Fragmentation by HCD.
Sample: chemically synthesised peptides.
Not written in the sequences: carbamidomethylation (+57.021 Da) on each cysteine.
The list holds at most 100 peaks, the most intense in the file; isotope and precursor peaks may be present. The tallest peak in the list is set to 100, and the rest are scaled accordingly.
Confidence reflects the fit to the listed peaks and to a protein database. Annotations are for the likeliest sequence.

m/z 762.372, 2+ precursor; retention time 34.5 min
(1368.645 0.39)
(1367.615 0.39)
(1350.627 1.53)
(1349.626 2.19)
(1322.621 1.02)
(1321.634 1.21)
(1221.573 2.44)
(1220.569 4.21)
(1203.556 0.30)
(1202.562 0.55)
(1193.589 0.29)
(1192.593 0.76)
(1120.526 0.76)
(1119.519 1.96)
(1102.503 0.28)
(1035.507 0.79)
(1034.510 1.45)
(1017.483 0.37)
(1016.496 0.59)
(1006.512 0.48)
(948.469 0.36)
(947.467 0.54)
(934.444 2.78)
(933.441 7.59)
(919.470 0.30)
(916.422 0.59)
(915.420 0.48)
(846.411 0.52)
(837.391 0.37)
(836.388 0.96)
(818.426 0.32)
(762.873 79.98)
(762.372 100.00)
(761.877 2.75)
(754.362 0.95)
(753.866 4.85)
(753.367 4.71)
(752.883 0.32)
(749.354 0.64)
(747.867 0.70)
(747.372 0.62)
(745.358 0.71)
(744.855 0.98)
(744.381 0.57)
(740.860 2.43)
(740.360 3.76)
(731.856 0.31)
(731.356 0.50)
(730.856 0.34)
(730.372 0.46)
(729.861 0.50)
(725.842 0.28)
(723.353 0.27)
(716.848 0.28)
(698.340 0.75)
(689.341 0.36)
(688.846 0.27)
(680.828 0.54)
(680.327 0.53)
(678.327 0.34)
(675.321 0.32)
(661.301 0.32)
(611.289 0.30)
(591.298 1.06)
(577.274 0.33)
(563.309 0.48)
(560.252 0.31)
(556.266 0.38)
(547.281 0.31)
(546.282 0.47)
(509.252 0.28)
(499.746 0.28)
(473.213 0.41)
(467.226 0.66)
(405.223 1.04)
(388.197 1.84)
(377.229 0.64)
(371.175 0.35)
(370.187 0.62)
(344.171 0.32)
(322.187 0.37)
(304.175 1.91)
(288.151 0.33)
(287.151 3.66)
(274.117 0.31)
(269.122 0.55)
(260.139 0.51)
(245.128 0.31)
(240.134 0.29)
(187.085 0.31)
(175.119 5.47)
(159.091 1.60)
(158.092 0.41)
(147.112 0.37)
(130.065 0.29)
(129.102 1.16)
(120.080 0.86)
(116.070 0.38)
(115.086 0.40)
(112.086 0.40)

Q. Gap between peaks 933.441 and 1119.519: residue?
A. The interval measures 186.078 and matches tryptophan (W), residue mass 186.079.

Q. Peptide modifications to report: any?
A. No, nothing to report.

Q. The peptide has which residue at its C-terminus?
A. That is arginine (R).

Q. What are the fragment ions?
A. 175.119 [y1 +R]; 577.274 [y4 +SWE]; 678.327 [y5 +T]; 749.354 [y6 +A]; 836.388 [y7 +S]; 933.441 [y8 +P]; 467.226 [y8^2+]; 1119.519 [y9 +W]; 688.846 [y11^2+ +RT]; 304.175 [b2 +FR]; 405.223 [b3 +T]; 591.298 [b4 +W]; 388.197 [b6^2+ +PS]; 846.411 [b7 +A]; 947.467 [b8 +T]; 1034.510 [b9 +S]; 1220.569 [b10 +W]; 1349.626 [b11 +E]; 675.321 [b11^2+]; 158.092 [y1-17]; 473.213 [y3-17]; 560.252 [y4-17]; 661.301 [y5-17]; 731.356 [y6-18]; 915.420 [y8-18]; 916.422 [y8-17]; 1102.503 [y9-17]; 680.327 [y11-17^2+]; 287.151 [b2-17]; 1016.496 [b9-18]; 1017.483 [b9-17]; 509.252 [b9-17^2+]; 1202.562 [b10-18]; 377.229 [a3]; 563.309 [a4]; 818.426 [a7]; 1006.512 [a9]; 1192.593 [a10]; 1321.634 [a11]; 753.367 [p-18^2+]; 753.866 [p-17^2+]; 762.372 [p^2+]; 274.117 [int SW]; 112.086 [imm(R-17)]; 120.080 [imm(F)]; 159.091 [imm(W)]; 680.828 [y11-17^2+ isotope]; 689.341 [y11^2+ isotope]; 754.362 [p-17^2+ isotope]; 762.873 [p^2+ isotope]; 837.391 [y7 isotope]; 934.444 [y8 isotope]; 948.469 [b8 isotope]; 1035.507 [b9 isotope]; 1120.526 [y9 isotope]; 1193.589 [a10 isotope]; 1203.556 [b10-18 isotope]; 1221.573 [b10 isotope]; 1350.627 [b11 isotope]

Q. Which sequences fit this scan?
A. {"FRTWPSATSWER": "99%"}